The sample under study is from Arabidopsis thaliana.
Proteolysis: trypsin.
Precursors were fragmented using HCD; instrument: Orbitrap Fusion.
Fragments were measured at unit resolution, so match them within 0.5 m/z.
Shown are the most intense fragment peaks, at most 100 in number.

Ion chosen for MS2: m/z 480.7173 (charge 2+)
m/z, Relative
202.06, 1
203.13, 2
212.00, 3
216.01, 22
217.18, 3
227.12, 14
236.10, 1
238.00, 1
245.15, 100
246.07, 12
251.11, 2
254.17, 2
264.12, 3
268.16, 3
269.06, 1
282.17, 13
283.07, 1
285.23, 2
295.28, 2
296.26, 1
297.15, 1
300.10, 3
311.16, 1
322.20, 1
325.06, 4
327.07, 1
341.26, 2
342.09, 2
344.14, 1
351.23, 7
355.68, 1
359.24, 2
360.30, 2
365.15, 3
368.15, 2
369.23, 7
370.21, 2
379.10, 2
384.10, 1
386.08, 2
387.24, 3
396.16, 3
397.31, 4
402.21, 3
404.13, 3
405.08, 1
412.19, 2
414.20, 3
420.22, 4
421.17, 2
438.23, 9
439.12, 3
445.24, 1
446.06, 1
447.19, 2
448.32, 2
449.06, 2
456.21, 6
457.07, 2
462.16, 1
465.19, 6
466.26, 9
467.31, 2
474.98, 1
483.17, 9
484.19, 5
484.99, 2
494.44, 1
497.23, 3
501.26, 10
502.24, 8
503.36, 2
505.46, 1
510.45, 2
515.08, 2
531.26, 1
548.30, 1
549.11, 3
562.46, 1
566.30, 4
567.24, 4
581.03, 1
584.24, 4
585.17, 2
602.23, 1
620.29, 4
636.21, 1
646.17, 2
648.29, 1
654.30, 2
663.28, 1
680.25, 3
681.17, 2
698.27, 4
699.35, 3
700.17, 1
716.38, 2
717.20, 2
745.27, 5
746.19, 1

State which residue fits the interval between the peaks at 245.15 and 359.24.
With a residue mass of 114.04, asparagine (N) matches the gap of 114.09.

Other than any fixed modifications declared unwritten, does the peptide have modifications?
No.

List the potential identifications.
TNPTTSNPE [high]

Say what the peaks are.
245.15 y2
359.24 y3
745.27 y7
216.01 b2
414.20 b4
515.08 b5
227.12 y2-H2O
342.09 y3-NH3
396.16 b4-H2O
497.23 b5-H2O
584.24 b6-H2O
698.27 b7-H2O
746.19 y7 13C